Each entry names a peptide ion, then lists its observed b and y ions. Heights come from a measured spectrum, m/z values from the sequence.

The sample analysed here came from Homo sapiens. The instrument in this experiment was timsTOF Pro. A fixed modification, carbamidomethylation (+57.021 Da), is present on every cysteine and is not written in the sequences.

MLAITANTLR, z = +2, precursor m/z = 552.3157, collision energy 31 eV
245.1318 = 33 b2
316.1689 = 37 b3
503.2936 = 25 y4
530.3007 = 26 b5
574.3307 = 37 y5
675.3784 = 100 y6
788.4625 = 43 y7
859.4996 = 99 y8
972.5837 = 22 y9

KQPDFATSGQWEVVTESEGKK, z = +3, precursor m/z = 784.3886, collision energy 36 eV
548.3038 = 71 y5
616.3090 = 50 b5
677.3464 = 46 y6
687.3461 = 20 b6
688.3175 = 98 b12^2
738.8701 = 100 y13^2
778.3941 = 50 y7
788.3937 = 74 b7
875.4258 = 42 b8
877.4625 = 59 y8
976.5309 = 99 y9
1048.0026 = 56 y19^2
1103.0266 = 71 b20^2
1105.5735 = 35 y10
1474.6962 = 17 b13
1563.7649 = 68 y14

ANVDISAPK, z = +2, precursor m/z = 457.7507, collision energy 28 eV
244.1656 = 75 y2
285.1557 = 34 b3
315.2027 = 24 y3
402.2347 = 44 y4
515.3188 = 49 y5
600.2988 = 27 b6
630.3457 = 53 y6
729.4141 = 100 y7
843.4570 = 30 y8

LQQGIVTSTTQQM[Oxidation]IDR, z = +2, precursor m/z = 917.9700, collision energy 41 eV
290.1459 = 45 y2
370.2085 = 36 b3
427.2299 = 32 b4
540.3140 = 21 b5
550.2654 = 21 y4
639.3824 = 39 b6
678.3239 = 100 y5
740.4301 = 45 b7
806.3825 = 10 y6
907.4302 = 34 y7
928.5098 = 4 b9
1008.4778 = 24 y8
1029.5575 = 19 b10
1095.5099 = 21 y9
1157.6161 = 22 b11
1196.5576 = 33 y10
1295.6260 = 32 y11
1408.7101 = 8 y12

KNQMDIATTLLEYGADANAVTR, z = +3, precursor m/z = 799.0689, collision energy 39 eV
375.2350 = 37 y3
401.1998 = 61 b7^2
446.2722 = 36 y4
558.7896 = 47 b10^2
560.3151 = 35 y5
615.3315 = 61 b11^2
617.2712 = 35 b5
631.3522 = 57 y6
730.3552 = 49 b6
746.3792 = 45 y7
747.3834 = 39 y14^2
761.3845 = 5 b13^2
789.8953 = 37 b14^2
801.3923 = 52 b7
817.4163 = 53 y8
874.4377 = 100 y9
902.4400 = 29 b8
975.4673 = 26 b18^2
1003.4877 = 54 b9
1037.5011 = 72 y10
1077.0308 = 83 y20^2
1116.5718 = 40 b10
1166.5437 = 33 y11
1229.6559 = 29 b11
1279.6277 = 33 y12
1358.6985 = 17 b12

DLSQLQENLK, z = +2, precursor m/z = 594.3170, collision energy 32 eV
374.2398 = 48 y3
503.2824 = 92 y4
557.2930 = 71 b5
631.3409 = 76 y5
744.4250 = 57 y6
814.3941 = 100 b7
872.4836 = 21 y7
959.5156 = 51 y8
1072.5997 = 68 y9

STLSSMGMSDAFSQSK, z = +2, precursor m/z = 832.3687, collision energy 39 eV
389.2031 = 100 b4
449.2354 = 93 y4
664.2971 = 50 b7
667.3409 = 37 y6
782.3679 = 96 y7
795.3375 = 19 b8
869.4000 = 56 y8
1000.4404 = 37 y9
1057.4619 = 65 y10
1188.5023 = 62 y11
1275.5344 = 72 y12
1362.5664 = 15 y13

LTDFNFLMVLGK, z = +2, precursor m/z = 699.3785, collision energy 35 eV
204.1343 = 100 y2
416.2867 = 46 y4
660.4113 = 79 y6
738.3457 = 50 b6
807.4797 = 43 y7
921.5226 = 37 y8
982.4703 = 39 b8
1068.5911 = 51 y9
1081.5387 = 27 b9
1183.6180 = 69 y10
1284.6656 = 65 y11

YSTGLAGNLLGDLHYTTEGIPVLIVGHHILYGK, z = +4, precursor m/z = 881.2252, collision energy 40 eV
480.2816 = 29 y4
625.3744 = 47 y11^2
723.4350 = 76 y13^2
764.3574 = 35 b8
867.4835 = 53 y7
877.4414 = 100 b9
924.5050 = 52 y8
1023.5734 = 55 y9
1348.8099 = 46 y12

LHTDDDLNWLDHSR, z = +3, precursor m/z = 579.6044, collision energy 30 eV
251.1503 = 42 b2
352.1979 = 41 b3
399.2099 = 54 y3
464.2252 = 49 y7^2
467.2249 = 47 b4
514.2368 = 100 y4
582.2518 = 27 b5
627.3209 = 59 y5
693.3077 = 56 y11^2
697.2787 = 24 b6
743.8315 = 43 y12^2
810.3629 = 29 b7
812.3610 = 33 y13^2
813.4002 = 6 y6
924.4058 = 29 b8
927.4431 = 21 y7
1040.5272 = 24 y8
1110.4851 = 34 b9
1155.5542 = 30 y9
1338.5961 = 18 b11

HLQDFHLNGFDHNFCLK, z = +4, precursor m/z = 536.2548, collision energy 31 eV
251.1503 = 34 b2
389.6852 = 54 b6^2
420.2275 = 72 y3
446.2272 = 59 b7^2
494.2358 = 98 b4
567.2960 = 47 y4
569.2609 = 38 y9^2
626.2824 = 100 y10^2
641.3042 = 27 b5
662.8071 = 45 b11^2
681.3389 = 43 y5
682.8244 = 56 y11^2
731.3365 = 56 b12^2
751.3539 = 66 y12^2
778.3631 = 29 b6
818.3978 = 49 y6

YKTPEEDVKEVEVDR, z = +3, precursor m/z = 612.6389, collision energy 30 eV
292.1656 = 25 b2
393.2133 = 40 b3
487.2693 = 48 y8^2
518.2569 = 53 y4
617.3253 = 13 y5
722.3517 = 44 y12^2
746.3679 = 27 y6
772.8755 = 33 y13^2
773.8854 = 100 b13^2
836.9230 = 32 y14^2
863.3781 = 73 b7
874.4629 = 19 y7
973.5313 = 28 y8
1088.5582 = 28 y9
1346.6434 = 23 y11

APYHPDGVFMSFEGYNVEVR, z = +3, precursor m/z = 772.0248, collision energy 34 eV
274.1874 = 81 y2
341.1532 = 16 b6^2
403.2299 = 53 y3
469.2194 = 54 b4
502.2984 = 60 y4
558.2526 = 75 b10^2
601.7686 = 100 b11^2
616.3413 = 59 y5
665.8085 = 71 y11^2
738.3206 = 41 b7
739.8241 = 47 b13^2
779.4046 = 78 y6
836.4261 = 65 y7
837.3890 = 81 b8
956.4222 = 53 b17^2
965.4687 = 60 y8
984.4574 = 43 b9
1070.4777 = 67 b19^2
1112.5371 = 31 y9
1115.4979 = 67 b10
1199.5691 = 80 y10
1202.5299 = 25 b11
1330.6096 = 21 y11
1535.6624 = 33 b14